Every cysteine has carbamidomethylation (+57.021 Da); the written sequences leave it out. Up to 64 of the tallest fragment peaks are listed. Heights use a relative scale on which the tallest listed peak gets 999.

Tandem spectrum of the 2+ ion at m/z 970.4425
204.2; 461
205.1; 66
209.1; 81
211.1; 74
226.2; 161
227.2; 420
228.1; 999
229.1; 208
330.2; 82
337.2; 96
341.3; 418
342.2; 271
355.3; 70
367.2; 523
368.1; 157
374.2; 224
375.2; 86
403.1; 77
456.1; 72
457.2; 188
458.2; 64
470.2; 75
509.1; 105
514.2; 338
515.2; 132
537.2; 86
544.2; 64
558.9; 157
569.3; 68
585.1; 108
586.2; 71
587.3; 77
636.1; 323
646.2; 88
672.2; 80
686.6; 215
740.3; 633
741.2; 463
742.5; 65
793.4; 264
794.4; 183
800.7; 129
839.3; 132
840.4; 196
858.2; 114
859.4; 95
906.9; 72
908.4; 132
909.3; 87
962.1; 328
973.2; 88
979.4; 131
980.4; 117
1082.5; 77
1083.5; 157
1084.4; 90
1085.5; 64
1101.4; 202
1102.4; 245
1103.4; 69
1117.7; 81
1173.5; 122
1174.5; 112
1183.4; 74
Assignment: KPEDDSWGADVPEFYGK
Estimated probability: 99%
Lower-ranked matches: none found
PTMs: none
Elemental formula: C88H122N20O30
Precursor error: +3.5 ppm
Intensity explained: 36%
Backbone bonds with an ion: 11 of 16
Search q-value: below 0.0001
Order taken from the database: K1-P2, G8-D10, P12-E13, G16-K17
Explained peaks: y2 (204.2), b2-17 (209.1), b2 (226.2), b3-18 (337.2), b3 (355.3), y3 (367.2), y3 iso1 (368.1), b4 (470.2), y4 (514.2), y4 iso1 (515.2), b5 (585.1), b6 (672.2), y6 (740.3), y14(2+) (793.4), y7 (839.3), b7-18 (840.4), y10 (1082.5), b10-18 (1083.5), b10 (1101.4), b11-17 (1183.4)

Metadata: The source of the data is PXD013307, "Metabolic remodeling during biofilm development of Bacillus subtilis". Origin (species): Bacillus subtilis subsp. subtilis NCIB 3610 = ATCC 6051 = DSM 10. Conditions of this sample: strain: NCIB 3610; material: pellicle biofilm cells; time: 32 h. Proteolysis was carried out with trypsin. Precursor fragmentation: HCD. The fragment scans are low resolution (about ±0.5 m/z).